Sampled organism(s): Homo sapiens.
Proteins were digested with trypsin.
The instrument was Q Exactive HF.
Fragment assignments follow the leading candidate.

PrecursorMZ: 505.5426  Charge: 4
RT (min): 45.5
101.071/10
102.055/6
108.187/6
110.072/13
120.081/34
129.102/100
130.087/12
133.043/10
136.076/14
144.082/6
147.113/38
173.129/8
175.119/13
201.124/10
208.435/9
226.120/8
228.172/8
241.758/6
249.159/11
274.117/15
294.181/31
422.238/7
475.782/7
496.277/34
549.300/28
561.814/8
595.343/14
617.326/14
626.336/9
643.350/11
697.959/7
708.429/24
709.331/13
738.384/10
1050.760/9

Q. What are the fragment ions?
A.
* 147.113 = y1 +K
* 294.181 = y2 +F
* 496.277 = y4 +TT
* 595.343 = y5 +V
* 708.429 = y6 +L
* 475.782 = y8++ +NK
* 561.814 = y10++ +GD
* 626.336 = y11++ +E
* 228.172 = b2 +VK
* 129.102 = y1-H2O
* 130.087 = y1-NH3
* 617.326 = y11-H2O++
* 738.384 = y13-NH3++
* 173.129 = internal-TV-CO
* 201.124 = internal-TV
* 101.071 = immonium Q
* 102.055 = immonium E
* 120.081 = immonium F

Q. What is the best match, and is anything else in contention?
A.
* VKTVVQLEGDNKLVTTFK [99%]

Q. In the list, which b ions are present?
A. b2.

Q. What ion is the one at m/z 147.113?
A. m/z 147.113 is labelled y1, which refers to the last residue (K), charge 1+.